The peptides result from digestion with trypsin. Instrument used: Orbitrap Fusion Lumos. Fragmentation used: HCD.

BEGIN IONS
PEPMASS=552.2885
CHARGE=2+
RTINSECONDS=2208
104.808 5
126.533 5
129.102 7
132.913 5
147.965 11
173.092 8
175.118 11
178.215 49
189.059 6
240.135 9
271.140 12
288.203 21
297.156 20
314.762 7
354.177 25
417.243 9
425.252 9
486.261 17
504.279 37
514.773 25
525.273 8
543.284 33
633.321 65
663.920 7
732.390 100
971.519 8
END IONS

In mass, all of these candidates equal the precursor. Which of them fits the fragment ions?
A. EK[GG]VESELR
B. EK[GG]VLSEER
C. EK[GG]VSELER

A = EK[GG]VESELR.

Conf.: very high, 99%
Fragment ions: y1 175.118 | y2 288.203 | y3 417.243 | y4 504.279 | y5 633.321 | y6 732.390 | b2-H2O 354.177 | p-H2O^2+ 543.284